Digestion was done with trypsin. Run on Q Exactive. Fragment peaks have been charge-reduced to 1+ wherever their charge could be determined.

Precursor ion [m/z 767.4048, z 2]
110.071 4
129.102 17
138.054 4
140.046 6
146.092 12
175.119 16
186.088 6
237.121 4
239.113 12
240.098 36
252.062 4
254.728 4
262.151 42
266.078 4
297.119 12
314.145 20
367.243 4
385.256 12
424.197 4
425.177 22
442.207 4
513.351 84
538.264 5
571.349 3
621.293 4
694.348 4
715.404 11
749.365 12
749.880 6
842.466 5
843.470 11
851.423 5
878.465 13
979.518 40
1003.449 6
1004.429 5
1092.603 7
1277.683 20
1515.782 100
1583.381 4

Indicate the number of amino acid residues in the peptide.
It has 13 residues.

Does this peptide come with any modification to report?
Negative.

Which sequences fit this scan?
* QQGQITYSDPIRK, probability 0.99

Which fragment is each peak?
y4 at 513.35, y8 at 979.52, b2-NH3 at 240.10, b4-NH3 at 425.18, b3 at 314.15, y11 at 1277.68, y1-H2O at 129.10, y7 at 878.47, b3-NH3 at 297.12, b2-H2O at 239.11, y6 at 715.40, y9 at 1092.60, b9-H2O at 1003.45, int(QG) at 186.09, b5-NH3 at 538.26, b9-NH3 at 1004.43, int(PIR) at 367.24, b4 at 442.21, b12^2 at 694.35, b4-H2O at 424.20

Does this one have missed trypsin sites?
missed=1; after R12.

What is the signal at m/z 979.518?
m/z 979.518 corresponds to y8, i.e. the last 8 residues (TYSDPIRK), charge 1+.